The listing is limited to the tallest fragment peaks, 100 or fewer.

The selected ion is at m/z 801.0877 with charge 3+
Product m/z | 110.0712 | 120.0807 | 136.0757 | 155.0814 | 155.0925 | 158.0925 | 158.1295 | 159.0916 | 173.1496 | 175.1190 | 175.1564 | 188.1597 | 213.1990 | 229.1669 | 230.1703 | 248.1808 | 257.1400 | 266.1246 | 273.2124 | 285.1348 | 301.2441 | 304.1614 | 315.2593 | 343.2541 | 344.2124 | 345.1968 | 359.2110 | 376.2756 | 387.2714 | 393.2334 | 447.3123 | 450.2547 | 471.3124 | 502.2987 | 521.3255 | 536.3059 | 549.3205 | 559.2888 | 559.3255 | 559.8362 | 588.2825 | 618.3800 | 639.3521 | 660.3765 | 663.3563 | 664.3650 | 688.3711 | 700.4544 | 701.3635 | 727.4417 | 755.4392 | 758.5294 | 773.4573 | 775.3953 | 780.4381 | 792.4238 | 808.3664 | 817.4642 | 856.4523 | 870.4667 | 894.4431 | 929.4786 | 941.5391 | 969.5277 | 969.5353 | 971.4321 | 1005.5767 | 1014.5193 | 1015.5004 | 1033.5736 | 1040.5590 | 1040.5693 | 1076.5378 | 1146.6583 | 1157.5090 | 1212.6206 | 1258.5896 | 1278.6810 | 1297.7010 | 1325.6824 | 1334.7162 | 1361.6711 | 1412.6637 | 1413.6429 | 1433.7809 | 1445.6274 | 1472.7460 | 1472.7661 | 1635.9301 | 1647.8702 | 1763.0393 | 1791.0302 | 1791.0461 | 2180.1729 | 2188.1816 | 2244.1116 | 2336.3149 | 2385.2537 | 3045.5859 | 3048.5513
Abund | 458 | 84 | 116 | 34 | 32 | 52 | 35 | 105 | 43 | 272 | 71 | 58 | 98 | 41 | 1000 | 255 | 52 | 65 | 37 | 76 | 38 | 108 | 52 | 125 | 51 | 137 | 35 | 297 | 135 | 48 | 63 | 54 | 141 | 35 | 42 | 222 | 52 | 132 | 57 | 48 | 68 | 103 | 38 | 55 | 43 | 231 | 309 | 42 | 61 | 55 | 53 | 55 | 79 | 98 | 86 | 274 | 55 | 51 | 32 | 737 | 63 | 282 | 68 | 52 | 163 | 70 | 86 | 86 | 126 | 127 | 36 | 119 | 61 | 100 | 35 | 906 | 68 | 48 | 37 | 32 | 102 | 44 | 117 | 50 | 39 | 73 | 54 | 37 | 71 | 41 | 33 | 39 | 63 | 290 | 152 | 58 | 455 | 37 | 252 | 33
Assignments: 110.0712 [H immonium] | 120.0807 [F immonium] | 230.1703 [tag ion] | 315.2593 [a1] | 343.2541 [b1] | 376.2756 [y1] | 471.3124 [b2] | 536.3059 [y2] | 618.3800 [b3] | 663.3563 [b10 2+] | 664.3650 [y3] | 727.4417 [a4] | 755.4392 [b4] | 775.3953 [y4-NH3] | 792.4238 [y4] | 870.4667 [b5] | 929.4786 [y5] | 941.5391 [a6] | 969.5353 [b6] | 1040.5693 [b7] | 1212.6206 [b9] | 1361.6711 [y9] | 1472.7661 [b11]
Top candidate: [TMT6plex]-LQFHDVAGDIFHQQC[Carbamidomethyl]K[TMT6plex] (confidence 0.99)
Mods: a TMT 6/10/11-plex tag on the N-terminus, carbamidomethylation on C15 and a TMT 6/10/11-plex tag on K16; Formula: C102[13C]8H167N27[15N]2O29S; Theoretical neutral mass: 2400.2414 Da; Precursor error: -0.1 ppm; Explained intensity: 47%; Cleavages seen: 14 of 15; Source protein: Glucose-6-phosphate 1-dehydrogenase (G6PD, P11413)

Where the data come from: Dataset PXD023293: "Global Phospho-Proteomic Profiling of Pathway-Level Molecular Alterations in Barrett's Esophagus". This sample is of Homo sapiens origin. Sample details: material: esophageal biopsy; multiplexed: Barrett's esophagus, paired adjacent normal and non-Barrett's control biopsies. The protease here was trypsin. Run on Q Exactive HF-X. Processing: isotope clusters collapsed and converted to charge 1; other peaks left as measured.